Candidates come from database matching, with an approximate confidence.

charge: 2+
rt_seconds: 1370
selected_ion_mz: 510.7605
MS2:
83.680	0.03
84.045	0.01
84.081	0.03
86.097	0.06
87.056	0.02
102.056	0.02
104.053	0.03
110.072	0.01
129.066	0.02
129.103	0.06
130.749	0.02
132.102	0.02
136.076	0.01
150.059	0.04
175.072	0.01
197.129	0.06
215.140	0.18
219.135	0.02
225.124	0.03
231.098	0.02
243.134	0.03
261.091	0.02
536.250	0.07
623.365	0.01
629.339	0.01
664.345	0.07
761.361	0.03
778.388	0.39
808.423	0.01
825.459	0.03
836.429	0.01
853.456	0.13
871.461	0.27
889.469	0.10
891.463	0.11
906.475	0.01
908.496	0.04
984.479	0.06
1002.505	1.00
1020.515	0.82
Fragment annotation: 150.06 is y1, 536.25 is y4, 664.35 is y5, 778.39 is y6, 243.13 is b2, 871.46 is b7, 261.09 is y2-18, 761.36 is y6-17, 225.12 is b2-18, 623.37 is b5-18, 853.46 is b7-18, 102.06 is a1, 215.14 is a2, 1020.52 is parent, 84.05 is imm. E-18, 84.08 is imm. K-17, 86.10 is imm. L/I, 87.06 is imm. N, 104.05 is imm. M
Match: EINKRTEM
Confidence: 99%
Other possibilities: none
Calculated mass: 1019.5070 Da
Precursor mass error: -0.5 ppm
Share of listed intensity explained: 57%
Backbone bonds with an ion: 4 of 7
Species: Homo sapiens
Residues whose order the peaks leave open: E1-I2, R5-E7

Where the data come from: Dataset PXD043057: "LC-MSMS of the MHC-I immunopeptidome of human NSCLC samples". Taxonomy: Homo sapiens. Sample conditions: material: lung tumor tissue; clinical group: non-small cell lung carcinoma; extract: MHC class I immunoprecipitation (W6/32), eluted peptides. Keep in mind that nobody digested this sample with a protease before measuring it. Measured on orbitrap.